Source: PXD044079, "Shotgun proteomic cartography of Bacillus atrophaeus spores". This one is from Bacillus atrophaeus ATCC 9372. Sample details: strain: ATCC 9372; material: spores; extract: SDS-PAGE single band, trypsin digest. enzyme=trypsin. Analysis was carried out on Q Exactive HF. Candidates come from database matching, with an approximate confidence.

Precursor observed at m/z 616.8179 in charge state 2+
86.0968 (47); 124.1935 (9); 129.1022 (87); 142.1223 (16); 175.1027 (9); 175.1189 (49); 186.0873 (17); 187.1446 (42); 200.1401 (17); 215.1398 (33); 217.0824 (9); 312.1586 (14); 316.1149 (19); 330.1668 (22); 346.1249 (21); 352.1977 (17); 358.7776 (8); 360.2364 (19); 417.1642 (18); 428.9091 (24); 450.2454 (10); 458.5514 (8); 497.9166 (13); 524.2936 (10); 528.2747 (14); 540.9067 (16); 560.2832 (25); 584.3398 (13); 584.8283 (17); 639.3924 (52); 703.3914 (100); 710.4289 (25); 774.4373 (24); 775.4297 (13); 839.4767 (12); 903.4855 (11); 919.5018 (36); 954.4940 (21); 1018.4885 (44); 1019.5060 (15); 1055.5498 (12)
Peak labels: y1 175.1189; y3 360.2364; y6 703.3914; y6(2+) 352.1977; y7 774.4373; y8 903.4855; y9 1018.4885; y10(2+) 560.2832; b2 215.1398; b3 330.1668; y6-64 639.3924; y7-64 710.4289; y8-64 839.4767; y10-64 1055.5498; b3-18 312.1586; a2 187.1446; int(TD) 217.0824; int(DEA) 316.1149; int(TDE) 346.1249; int(TDEA) 417.1642; imm. L/I 86.0968
Top candidate: LTDEAPM(+15.99)VGKR, probability 0.99
Formula: C51H89N15O18S
Calculated monoisotopic mass: 1231.6231 Da
Matched intensity: 62%
Bond coverage: 7 of 10
Source protein: DEAD-box ATP-dependent RNA helicase CshA (cshA, A0ABM5M4I0)